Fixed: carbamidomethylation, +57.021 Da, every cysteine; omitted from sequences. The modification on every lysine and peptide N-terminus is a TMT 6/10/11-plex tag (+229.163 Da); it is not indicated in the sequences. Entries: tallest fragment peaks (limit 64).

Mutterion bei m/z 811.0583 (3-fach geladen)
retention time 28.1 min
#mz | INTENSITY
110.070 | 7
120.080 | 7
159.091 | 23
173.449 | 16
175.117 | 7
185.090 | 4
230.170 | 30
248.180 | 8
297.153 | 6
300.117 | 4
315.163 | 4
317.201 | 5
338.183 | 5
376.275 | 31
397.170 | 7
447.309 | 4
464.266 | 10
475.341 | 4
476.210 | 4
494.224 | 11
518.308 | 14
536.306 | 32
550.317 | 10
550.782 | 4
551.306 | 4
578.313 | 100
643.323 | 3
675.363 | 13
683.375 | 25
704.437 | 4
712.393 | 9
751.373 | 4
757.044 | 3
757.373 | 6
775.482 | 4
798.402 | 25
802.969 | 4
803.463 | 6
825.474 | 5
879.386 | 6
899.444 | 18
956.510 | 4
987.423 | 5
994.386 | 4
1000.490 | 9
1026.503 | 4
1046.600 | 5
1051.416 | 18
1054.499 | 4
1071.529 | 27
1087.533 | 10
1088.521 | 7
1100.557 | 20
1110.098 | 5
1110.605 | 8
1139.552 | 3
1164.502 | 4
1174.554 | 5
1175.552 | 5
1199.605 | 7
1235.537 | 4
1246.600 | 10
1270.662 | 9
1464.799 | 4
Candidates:
- SFNPPPSDWSSTTDFCK, high
Mods: only the fixed ones | Bonds covered: 14 of 16 | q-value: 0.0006 | Neutral mass: 2430.153 Da | Residues the ladder does not order: P5-S7
Interpreted peaks:
mz,ion
578.31,b3
536.31,y2
376.28,y1
230.17,intact tag
1071.53,b8
798.40,y4
683.38,y3
159.09,Imm-W
899.44,y5
675.36,b4
494.22,PPPSD internal
550.32,a3
1087.53,y7
464.27,b2
1000.49,y6
120.08,Imm-F
397.17,PPSD internal
1175.55,y8 isotope
317.20,b1
1174.55,y8
1054.50,b8-NH3
185.09,PS internal
300.12,PSD internal
956.51,b7

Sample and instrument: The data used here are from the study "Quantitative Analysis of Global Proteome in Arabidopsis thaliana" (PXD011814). Sample organism: Arabidopsis thaliana. Liquid nitrogen grinding, urea lysis, TCA precipitation, trypsin digestion, TMT 6-plex labelling, high pH RP-HPLC into 18 fractions, nanoLC-MS/MS on Q Exactive with EASY-nLC 1000. Sample conditions: material: seedling. Proteolysis: trypsin. Instrument used: Q Exactive. Fragmentation used: HCD.